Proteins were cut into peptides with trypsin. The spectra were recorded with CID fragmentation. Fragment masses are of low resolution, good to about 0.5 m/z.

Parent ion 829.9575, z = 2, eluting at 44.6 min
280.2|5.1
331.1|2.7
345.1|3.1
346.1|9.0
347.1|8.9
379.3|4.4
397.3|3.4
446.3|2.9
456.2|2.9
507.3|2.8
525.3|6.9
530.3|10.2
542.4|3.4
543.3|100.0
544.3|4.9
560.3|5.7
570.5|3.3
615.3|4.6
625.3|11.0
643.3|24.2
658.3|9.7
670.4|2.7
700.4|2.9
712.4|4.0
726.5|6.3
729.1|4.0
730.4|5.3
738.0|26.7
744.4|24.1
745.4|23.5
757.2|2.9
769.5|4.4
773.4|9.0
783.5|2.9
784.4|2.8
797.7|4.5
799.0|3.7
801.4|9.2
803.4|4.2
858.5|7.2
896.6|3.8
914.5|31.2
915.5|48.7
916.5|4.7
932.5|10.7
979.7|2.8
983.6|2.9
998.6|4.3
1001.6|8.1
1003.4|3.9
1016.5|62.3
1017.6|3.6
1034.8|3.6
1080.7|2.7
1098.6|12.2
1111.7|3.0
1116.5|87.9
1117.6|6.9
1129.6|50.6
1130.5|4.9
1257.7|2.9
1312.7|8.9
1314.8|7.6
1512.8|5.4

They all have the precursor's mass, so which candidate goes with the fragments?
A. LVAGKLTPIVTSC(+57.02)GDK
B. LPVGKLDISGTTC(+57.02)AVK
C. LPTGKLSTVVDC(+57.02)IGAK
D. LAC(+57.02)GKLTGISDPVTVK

The answer is D. Ion matches (b and y): 4 for A, 3 for B, 5 for C and 24 for D.

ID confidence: 0.99
Peak assignments: 446.3 -> y4; 543.3 -> y5 +P; 658.3 -> y6 +D; 745.4 -> y7 +S; 858.5 -> y8 +I; 915.5 -> y9 +G; 1016.5 -> y10 +T; 1129.6 -> y11 +L; 1257.7 -> y12 +K; 1314.8 -> y13 +G; 738.0 -> y14++ +C(+57.02); 345.1 -> b3 +LAC(+57.02); 530.3 -> b5 +GK; 643.3 -> b6 +L; 744.4 -> b7 +T; 801.4 -> b8 +G; 914.5 -> b9 +I; 1001.6 -> b10 +S; 1116.5 -> b11 +D; 1312.7 -> b13 +PV; 1512.8 -> b15 +TV; 525.3 -> y5-H2O; 998.6 -> y10-H2O; 1111.7 -> y11-H2O; 625.3 -> b6-H2O; 726.5 -> b7-H2O; 783.5 -> b8-H2O; 896.6 -> b9-H2O; 983.6 -> b10-H2O; 1098.6 -> b11-H2O; 615.3 -> a6; 773.4 -> y15++ or a8; 544.3 -> y5 isotope; 916.5 -> y9 isotope; 1017.6 -> y10 isotope; 1117.6 -> b11 isotope; 1130.5 -> y11 isotope